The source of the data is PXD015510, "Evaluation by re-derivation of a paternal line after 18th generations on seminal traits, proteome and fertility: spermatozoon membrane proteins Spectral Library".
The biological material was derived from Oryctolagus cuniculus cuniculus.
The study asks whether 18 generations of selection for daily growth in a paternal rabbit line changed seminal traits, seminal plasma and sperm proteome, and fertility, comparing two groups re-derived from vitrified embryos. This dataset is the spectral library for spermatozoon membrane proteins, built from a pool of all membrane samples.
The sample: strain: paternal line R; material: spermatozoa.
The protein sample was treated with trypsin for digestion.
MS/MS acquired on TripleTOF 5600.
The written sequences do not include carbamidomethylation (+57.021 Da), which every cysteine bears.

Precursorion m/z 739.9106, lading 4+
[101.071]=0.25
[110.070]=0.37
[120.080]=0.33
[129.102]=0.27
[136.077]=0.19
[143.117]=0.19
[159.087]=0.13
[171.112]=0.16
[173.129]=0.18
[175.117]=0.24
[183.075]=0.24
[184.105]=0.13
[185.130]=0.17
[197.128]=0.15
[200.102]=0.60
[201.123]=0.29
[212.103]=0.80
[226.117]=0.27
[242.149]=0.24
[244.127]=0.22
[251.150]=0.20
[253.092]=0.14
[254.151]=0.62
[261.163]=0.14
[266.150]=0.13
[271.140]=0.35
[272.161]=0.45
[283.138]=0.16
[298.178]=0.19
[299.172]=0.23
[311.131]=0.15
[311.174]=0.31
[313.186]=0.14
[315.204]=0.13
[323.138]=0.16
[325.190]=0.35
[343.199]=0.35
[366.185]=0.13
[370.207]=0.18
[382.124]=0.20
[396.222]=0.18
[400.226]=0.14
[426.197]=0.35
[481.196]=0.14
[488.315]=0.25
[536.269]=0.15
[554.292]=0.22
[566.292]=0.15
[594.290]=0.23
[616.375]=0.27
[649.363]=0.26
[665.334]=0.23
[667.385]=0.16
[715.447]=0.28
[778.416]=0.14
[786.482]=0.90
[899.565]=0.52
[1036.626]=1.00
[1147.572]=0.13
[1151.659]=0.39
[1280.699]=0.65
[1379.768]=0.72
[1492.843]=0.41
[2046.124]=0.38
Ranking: {"ASLAAVAQAQPNVDKLVEDHLAVQSLIR": 0.99}
PTMs: none; Elemental formula: C129H218N38O41; Calculated mass: 2955.6142 Da; Backbone bonds with an ion: 14 of 27; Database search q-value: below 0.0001; Measured neutral mass: 2955.613 Da; Residues whose order the peaks leave open: A1-L3, A5-Q10, P11-K15, S25-I27
Peaks accounted for: 1036.626 [y9], 786.482 [y7], 212.103 [internal PN], 1379.768 [y12], 1280.699 [y11], 254.151 [b3-H2O], 200.102 [internal AQ], 899.565 [y8], 272.161 [b3], 1492.843 [y13], 1151.659 [y10], 2046.124 [y18], 110.070 [immonium H], 343.199 [b4], 325.190 [b4-H2O], 271.140 [internal AQA], 426.197 [internal PNVD], 311.174 [internal PNV], 201.123 [internal SL], 715.447 [y6], 226.117 [internal QP], 616.375 [y5], 488.315 [y4], 101.071 [immonium Q], 175.117 [y1], 242.149 [internal AAV], 299.172 [internal VAQ], 554.292 [internal PNVDK], 244.127 [internal DK], 251.150 [internal HL], 143.117 [internal AV-CO], 173.129 [internal SL-CO], 396.222 [b5-H2O], 370.207 [internal AVAQ], 185.130 [internal LA], 171.112 [internal AV], 313.186 [internal AAVA], 253.092 [internal DH], 315.204 [a4]